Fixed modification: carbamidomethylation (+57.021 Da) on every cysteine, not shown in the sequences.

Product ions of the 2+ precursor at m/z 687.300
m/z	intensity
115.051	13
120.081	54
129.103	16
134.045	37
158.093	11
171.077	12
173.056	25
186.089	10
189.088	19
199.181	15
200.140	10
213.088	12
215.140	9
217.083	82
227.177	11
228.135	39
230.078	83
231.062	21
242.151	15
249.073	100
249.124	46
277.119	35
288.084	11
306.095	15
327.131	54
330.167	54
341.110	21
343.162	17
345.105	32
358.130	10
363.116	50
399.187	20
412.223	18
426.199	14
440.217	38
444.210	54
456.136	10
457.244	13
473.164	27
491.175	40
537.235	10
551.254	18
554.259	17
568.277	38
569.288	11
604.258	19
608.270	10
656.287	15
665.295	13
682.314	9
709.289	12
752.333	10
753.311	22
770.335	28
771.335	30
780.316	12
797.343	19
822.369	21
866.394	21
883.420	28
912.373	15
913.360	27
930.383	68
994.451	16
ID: TDLNPDNLQGGDD
Match probability: 90%
Alternatives: n/a
Mods: none | Elemental formula: C54H84N16O26 | Explained intensity: 71% | Protein: Creatine kinase B-type (CKB, P12277) | Protein positions: 108-120 | Species: Homo sapiens | Neutral mass: 1372.585 Da | Order not shown by the fragments: T1-D2, P5-D6
Peak labels: [(115.051, "internal GG"), (134.045, "y1+"), (158.093, "internal QG-CO"), (173.056, "internal GD"), (186.089, "internal QG"), (189.088, "a2+"), (200.140, "internal LN-CO"), (213.088, "internal PD"), (217.083, "b2+"), (228.135, "internal LN"), (230.078, "internal DN"), (231.062, "y2-H2O+"), (242.151, "internal LQ"), (249.073, "y2+"), (288.084, "y3-H2O+"), (306.095, "y3+"), (327.131, "internal NPD"), (330.167, "b3+"), (343.162, "internal DLN"), (345.105, "y4-H2O+"), (363.116, "y4+"), (426.199, "b4-H2O+"), (440.217, "internal DLNP"), (444.210, "b4+"), (473.164, "y5-H2O+"), (491.175, "y5+"), (568.277, "internal PDNLQ"), (604.258, "y6+"), (656.287, "b6+"), (753.311, "b7-NH3+"), (770.335, "b7+"), (866.394, "b8-NH3+"), (883.420, "b8+"), (912.373, "y9-H2O+"), (913.360, "y9-NH3+"), (930.383, "y9+"), (994.451, "b9-NH3+")]

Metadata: This one is from Homo sapiens. The fragmentation method was HCD.